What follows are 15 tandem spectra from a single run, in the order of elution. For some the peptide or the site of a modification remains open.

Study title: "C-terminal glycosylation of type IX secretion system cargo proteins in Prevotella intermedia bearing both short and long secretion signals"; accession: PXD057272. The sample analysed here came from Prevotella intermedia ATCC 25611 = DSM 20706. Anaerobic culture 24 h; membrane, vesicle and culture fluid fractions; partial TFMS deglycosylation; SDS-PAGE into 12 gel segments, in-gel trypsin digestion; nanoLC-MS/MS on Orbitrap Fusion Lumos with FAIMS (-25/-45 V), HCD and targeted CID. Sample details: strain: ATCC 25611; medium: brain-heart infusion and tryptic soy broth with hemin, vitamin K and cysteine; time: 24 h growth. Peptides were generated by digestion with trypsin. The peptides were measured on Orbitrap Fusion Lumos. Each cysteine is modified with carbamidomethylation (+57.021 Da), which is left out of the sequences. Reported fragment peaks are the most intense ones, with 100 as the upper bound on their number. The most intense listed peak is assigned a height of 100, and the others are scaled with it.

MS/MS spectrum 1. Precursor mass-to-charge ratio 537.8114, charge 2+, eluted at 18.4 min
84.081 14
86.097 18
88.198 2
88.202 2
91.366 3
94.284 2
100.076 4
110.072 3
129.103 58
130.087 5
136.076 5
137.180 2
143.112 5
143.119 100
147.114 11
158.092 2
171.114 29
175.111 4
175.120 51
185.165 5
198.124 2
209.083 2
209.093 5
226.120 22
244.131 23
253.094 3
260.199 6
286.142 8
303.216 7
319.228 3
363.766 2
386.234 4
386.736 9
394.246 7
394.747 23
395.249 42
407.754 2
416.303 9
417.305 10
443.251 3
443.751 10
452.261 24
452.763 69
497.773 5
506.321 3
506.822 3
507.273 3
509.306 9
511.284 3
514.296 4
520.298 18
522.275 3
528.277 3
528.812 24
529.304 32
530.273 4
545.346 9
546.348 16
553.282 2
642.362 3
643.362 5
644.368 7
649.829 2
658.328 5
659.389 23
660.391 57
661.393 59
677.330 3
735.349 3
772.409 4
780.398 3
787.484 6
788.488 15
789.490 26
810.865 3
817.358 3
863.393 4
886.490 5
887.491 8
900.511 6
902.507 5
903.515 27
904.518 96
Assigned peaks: no assignments
Top candidate: unknown

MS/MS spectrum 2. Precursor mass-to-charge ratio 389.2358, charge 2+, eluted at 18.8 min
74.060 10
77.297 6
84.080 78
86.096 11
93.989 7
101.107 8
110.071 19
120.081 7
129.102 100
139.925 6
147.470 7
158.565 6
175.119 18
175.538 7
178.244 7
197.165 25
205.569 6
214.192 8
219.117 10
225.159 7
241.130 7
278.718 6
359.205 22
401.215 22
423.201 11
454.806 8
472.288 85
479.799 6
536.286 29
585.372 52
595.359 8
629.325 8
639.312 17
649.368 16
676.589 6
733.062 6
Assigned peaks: 84.080 (imm K-NH3); 86.096 (imm L/I); 101.107 (a1); 120.081 (imm F); 129.102 (y1-H2O); 649.368 (y6)
Top candidate: KQFLGGK, 0.35 / other, 0.65

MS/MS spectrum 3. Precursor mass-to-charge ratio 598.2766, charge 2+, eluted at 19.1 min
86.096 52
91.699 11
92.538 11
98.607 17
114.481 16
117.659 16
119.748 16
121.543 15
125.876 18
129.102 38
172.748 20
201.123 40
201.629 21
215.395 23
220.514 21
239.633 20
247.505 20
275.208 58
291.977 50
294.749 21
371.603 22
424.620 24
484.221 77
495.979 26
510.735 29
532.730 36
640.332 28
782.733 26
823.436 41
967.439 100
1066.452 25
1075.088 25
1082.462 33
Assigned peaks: no assignments
Top candidate: unassigned

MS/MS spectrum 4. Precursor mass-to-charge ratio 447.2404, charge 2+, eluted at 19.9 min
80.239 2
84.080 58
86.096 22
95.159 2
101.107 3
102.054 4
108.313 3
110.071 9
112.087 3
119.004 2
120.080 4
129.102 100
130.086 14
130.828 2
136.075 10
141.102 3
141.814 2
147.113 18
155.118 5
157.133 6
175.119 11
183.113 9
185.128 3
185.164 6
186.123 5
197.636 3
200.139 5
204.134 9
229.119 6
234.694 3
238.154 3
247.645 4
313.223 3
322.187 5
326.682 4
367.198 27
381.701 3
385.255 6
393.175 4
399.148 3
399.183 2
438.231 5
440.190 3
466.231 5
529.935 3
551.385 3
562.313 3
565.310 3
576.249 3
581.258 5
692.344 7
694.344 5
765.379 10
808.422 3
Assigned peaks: 84.080 (imm K-NH3); 86.096 (imm L/I); 101.107 (a1); 102.054 (imm E); 129.102 (y1-H2O); 130.086 (y1-NH3); 147.113 (y1); 183.113 (b2-NH3); 186.123 (y2-H2O); 200.139 (b2); 204.134 (y2); 438.231 (prec-H2O(2+)); 694.344 (y6); 765.379 (y7)
Top candidate: KAM(+15.99)ETIGK, 0.65 / other, 0.35

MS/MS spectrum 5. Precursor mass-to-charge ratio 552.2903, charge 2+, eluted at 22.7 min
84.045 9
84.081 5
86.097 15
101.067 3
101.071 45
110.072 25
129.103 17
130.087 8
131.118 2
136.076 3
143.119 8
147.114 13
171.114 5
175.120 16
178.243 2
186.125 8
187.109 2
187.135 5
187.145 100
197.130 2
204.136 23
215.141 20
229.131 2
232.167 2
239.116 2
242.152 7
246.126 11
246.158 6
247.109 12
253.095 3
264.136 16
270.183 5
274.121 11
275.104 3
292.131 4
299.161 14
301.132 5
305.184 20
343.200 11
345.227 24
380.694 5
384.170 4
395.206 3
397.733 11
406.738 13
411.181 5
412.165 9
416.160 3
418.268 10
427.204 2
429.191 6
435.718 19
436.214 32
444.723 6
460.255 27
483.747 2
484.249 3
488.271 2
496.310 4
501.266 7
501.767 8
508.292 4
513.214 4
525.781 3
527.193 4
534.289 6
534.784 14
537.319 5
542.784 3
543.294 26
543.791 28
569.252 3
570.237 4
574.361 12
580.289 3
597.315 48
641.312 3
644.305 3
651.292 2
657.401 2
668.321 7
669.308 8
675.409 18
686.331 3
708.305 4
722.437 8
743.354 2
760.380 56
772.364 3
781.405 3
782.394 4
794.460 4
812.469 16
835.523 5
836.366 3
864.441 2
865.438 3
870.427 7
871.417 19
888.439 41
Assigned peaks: no assignments
Top candidate: none found

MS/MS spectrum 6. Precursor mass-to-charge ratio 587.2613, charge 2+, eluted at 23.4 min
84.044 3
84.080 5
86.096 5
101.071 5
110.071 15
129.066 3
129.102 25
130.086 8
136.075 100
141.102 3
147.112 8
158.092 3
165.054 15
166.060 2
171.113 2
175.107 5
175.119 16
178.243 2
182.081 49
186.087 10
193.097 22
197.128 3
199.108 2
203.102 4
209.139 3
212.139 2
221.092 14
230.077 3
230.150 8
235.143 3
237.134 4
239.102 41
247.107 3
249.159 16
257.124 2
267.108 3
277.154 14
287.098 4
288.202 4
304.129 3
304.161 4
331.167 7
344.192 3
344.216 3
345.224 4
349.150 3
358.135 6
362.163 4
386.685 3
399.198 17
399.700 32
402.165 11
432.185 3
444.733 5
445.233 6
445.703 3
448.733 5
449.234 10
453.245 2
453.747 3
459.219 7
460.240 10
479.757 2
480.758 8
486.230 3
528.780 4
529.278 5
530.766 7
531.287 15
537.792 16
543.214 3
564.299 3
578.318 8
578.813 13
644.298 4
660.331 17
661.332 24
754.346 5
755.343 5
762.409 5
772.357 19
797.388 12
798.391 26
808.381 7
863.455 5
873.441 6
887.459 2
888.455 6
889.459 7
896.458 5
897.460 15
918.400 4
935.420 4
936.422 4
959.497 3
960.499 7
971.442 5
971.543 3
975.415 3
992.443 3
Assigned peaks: no assignments
Top candidate: no confident match
A peptide near this m/z would explain some peaks: LYVHEGEAVR, charge 2, m/z 586.80; its peaks: 175.119 (y1); 277.154 (b2); 345.224 (y3); 531.287 (y5); 660.331 (y6); 797.388 (y7); 896.458 (y8)

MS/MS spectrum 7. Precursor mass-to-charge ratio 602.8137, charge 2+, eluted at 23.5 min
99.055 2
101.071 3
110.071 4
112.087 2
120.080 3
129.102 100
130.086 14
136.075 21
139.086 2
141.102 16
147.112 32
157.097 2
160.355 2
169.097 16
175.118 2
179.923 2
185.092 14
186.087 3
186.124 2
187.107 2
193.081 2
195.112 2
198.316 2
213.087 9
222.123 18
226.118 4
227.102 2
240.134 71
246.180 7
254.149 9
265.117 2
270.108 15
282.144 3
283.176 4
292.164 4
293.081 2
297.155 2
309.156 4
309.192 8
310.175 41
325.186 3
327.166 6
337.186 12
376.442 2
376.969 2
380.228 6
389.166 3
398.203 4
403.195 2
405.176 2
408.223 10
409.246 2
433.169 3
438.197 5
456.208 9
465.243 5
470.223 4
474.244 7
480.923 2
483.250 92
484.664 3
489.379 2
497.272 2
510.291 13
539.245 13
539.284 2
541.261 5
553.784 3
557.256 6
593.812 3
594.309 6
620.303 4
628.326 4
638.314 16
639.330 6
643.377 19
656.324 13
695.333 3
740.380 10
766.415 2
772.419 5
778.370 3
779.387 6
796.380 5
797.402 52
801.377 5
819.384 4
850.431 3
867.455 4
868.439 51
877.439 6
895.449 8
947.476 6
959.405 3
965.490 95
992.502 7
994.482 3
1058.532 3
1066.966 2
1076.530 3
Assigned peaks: no assignments
Top candidate: no reliable match

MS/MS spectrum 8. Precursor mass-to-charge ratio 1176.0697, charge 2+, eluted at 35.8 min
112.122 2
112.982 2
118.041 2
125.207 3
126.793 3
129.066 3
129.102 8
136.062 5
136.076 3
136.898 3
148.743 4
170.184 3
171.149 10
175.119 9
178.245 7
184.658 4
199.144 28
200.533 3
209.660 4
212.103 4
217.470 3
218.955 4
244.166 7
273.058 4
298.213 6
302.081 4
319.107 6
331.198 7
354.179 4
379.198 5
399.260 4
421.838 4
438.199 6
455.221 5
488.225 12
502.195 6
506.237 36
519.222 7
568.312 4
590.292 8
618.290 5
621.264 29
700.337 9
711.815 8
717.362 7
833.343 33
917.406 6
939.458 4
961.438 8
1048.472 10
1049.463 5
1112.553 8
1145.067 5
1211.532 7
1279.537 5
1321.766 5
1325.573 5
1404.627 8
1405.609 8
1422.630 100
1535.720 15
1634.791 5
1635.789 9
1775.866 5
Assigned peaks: no assignments
Top candidate: none found

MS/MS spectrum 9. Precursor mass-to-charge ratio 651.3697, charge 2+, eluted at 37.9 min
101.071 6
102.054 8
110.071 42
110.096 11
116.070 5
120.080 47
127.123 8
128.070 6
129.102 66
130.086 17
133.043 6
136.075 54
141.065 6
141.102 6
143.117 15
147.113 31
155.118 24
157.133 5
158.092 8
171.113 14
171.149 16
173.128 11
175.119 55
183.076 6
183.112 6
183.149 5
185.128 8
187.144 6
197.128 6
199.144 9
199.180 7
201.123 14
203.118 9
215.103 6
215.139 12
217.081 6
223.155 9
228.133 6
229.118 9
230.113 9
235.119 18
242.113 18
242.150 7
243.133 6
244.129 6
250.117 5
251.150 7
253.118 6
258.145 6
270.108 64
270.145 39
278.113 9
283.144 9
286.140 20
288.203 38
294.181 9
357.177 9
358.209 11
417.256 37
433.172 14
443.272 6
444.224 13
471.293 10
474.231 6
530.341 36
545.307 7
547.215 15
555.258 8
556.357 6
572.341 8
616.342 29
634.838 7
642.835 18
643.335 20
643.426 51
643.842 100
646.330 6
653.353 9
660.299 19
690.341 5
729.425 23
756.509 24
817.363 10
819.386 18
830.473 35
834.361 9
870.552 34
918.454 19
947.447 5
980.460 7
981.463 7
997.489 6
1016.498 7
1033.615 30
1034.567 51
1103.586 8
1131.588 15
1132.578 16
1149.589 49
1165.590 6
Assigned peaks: no assignments
Top candidate: no peptide assigned

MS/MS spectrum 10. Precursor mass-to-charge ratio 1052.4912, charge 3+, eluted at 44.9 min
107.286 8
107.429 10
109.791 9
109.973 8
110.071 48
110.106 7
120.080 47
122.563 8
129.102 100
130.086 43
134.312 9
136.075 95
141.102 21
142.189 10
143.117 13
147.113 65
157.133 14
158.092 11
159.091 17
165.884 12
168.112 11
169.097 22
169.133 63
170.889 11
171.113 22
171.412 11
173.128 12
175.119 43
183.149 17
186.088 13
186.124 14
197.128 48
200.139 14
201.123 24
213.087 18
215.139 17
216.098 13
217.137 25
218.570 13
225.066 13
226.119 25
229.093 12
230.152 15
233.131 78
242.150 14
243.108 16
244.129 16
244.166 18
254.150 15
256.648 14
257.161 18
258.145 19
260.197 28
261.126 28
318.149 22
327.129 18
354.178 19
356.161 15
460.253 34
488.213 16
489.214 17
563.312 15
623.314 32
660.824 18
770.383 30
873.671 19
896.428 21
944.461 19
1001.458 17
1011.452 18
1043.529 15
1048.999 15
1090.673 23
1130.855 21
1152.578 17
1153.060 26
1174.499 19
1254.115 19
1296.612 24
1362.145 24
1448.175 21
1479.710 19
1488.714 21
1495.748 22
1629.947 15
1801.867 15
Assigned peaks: 120.080 (imm F); 129.102 (y1-H2O); 130.086 (y1-NH3); 136.075 (imm Y); 147.113 (y1); 186.088 (internal GGA); 197.128 (b2-CH4SO); 233.131 (a2); 254.150 (b3-CH4SO); 257.161 (y2-H2O); 258.145 (y2-NH3); 261.126 (b2); 318.149 (b3); 460.253 (y5); 623.314 (y6); 896.428 (y8); 1011.452 (y9); 1296.612 (y23(2+)); 1362.145 (y24(2+)); 1448.175 (y26(2+)); 1488.714 (y13)
Top candidate: M(+15.99)IGDMSSDIFSRPVDVSKYDCIYGGAQK, 0.90
Share of listed intensity explained: 41%
Protein: Phosphoserine aminotransferase (serC, A0A2D3L5L3)
Residues the ladder does not order: M1-I2, S6-D15, V16-Y19, C21-I22, G24-Q27

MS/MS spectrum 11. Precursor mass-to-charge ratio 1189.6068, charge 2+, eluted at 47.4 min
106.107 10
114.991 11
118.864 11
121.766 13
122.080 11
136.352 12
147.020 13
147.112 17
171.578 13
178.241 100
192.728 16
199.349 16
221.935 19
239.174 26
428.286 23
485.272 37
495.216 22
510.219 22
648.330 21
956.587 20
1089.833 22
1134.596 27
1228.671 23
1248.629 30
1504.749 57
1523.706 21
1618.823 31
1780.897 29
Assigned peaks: no assignments
Top candidate: not identified

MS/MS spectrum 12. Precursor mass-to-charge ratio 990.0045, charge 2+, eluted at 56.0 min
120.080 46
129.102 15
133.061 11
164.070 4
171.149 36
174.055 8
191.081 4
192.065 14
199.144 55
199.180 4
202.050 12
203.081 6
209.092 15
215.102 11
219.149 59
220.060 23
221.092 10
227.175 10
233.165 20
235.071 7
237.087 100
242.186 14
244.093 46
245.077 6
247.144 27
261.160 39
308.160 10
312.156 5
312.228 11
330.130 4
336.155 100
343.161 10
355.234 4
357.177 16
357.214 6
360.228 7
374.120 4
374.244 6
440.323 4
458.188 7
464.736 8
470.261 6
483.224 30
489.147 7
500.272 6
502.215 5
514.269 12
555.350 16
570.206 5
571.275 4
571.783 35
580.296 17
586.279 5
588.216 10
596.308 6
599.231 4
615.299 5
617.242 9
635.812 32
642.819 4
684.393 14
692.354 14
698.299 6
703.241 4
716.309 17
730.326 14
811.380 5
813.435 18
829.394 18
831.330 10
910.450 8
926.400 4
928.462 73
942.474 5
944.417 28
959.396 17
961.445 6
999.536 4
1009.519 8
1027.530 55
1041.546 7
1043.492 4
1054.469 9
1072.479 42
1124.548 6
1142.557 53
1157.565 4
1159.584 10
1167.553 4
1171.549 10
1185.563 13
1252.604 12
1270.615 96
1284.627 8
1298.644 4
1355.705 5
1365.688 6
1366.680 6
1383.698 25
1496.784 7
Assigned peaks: no assignments
Top candidate: no peptide assigned

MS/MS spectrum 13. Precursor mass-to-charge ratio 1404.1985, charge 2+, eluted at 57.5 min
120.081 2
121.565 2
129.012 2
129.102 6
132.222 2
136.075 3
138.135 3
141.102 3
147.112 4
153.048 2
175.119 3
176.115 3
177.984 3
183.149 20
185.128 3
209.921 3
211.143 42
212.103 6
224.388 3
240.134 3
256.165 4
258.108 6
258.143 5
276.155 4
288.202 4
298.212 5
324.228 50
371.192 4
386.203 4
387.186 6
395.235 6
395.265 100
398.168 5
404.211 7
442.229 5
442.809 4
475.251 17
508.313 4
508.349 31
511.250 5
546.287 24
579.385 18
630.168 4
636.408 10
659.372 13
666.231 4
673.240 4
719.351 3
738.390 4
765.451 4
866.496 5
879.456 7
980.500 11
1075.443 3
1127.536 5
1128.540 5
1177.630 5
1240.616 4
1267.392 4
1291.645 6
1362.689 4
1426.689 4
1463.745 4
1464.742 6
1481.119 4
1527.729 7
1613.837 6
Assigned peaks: no assignments
Top candidate: not identified

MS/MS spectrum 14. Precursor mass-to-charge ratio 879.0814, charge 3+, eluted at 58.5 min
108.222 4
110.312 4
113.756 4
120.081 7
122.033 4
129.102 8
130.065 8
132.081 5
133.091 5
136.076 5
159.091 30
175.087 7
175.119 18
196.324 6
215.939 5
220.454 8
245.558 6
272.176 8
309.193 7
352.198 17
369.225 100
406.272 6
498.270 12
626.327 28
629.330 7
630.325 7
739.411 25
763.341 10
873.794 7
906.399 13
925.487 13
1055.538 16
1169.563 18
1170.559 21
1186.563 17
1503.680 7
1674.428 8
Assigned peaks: 159.091 (imm W); 175.119 (y1); 272.176 (y2); 352.198 (y3-NH3); 369.225 (y3); 498.270 (y4); 626.327 (y5); 630.325 (b5); 739.411 (y6); 906.399 (b7); 925.487 (y7); 1169.563 (y9); 1170.559 (y9+i)
Top candidate: WTDKVM(+15.99)ELMDTVDEWIQEPPR with an M+1 precursor, 0.85 / other, 0.15
Share of listed intensity explained: 65%
Residues the ladder does not order: W1-V5, M6-E7, L8-V12, D13-E14

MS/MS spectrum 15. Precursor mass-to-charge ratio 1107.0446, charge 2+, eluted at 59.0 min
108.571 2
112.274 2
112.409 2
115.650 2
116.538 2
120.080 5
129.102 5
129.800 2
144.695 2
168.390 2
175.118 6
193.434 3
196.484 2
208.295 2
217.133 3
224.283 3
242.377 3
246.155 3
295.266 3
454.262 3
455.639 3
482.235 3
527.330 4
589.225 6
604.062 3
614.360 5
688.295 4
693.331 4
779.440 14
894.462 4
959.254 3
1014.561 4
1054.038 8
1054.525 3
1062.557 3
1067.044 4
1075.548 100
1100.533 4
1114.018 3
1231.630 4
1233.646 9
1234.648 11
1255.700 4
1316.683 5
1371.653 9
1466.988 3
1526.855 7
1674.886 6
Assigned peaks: no assignments
Top candidate: unknown